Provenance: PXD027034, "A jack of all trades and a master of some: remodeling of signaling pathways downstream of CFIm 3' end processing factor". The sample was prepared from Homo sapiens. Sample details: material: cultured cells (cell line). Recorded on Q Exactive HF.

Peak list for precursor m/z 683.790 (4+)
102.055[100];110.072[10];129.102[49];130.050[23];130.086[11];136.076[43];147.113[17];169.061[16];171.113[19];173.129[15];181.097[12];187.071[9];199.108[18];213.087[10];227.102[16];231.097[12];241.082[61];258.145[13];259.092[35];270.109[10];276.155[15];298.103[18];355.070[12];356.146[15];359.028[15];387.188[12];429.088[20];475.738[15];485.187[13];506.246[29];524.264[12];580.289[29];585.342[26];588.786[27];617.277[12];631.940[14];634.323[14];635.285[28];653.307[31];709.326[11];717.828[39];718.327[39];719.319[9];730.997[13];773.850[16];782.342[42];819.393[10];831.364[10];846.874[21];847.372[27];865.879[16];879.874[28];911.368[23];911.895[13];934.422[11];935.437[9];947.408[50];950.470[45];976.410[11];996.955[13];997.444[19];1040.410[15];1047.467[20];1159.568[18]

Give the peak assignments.
147.11 is y1; 276.16 is y2; 506.25 is y4; 635.29 is y5; 911.37 is y7; 1040.41 is y8; 950.47 is b8; 475.74 is b8²⁺; 524.26 is b9²⁺; 588.79 is b10²⁺; 653.31 is b11²⁺; 717.83 is b12²⁺; 846.87 is b14²⁺; 129.10 is y1-H2O; 130.09 is y1-NH3; 258.15 is y2-H2O; 387.19 is y3-H2O; 617.28 is y5-H2O; 718.33 is y6-CH4SO; 847.37 is y7-CH4SO; 976.41 is y8-CH4SO; 356.15 is internal-EPE; 485.19 is internal-EPEE; 102.06 is imm(E); 110.07 is imm(H); 719.32 is y6-CH4SO isotope

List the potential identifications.
KAQLENHEPEEEEEEEM(+15.99)ETEEK, probability 99%